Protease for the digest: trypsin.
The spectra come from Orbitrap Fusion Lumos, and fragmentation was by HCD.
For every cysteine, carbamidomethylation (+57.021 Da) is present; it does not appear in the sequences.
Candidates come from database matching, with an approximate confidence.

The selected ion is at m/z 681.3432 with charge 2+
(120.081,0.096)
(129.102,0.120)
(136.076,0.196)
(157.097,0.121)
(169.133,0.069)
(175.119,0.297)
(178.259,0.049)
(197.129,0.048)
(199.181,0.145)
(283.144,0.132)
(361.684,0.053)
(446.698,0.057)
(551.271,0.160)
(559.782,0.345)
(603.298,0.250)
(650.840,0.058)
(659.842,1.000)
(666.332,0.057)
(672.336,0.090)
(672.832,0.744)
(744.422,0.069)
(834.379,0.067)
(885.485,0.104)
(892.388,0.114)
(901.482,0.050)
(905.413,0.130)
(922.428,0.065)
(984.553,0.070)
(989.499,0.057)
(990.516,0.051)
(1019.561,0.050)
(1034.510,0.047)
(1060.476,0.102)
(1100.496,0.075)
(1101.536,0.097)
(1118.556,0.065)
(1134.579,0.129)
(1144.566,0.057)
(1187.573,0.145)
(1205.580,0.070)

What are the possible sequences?
[+43.0058]-LSPVAEEFRDR - probable, 85%; something else - unlikely, 15%

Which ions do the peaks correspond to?
120.081 is F immonium | 129.102 is a(1) | 157.097 is b(1) | 169.133 is internal-PV-CO | 175.119 is y(1) | 197.129 is internal-PV | 361.684 is y(5) 2+ | 551.271 is y(9)-NH3 2+ | 559.782 is y(9) 2+ | 603.298 is y(10) 2+ | 672.336 is prec-H2O 2+ | 672.832 is prec-NH3 2+ | 834.379 is y(6)-NH3 | 905.413 is y(7)-NH3 | 922.428 is y(7) | 1101.536 is y(9)-NH3 | 1118.556 is y(9) | 1187.573 is b(10) | 1205.580 is y(10)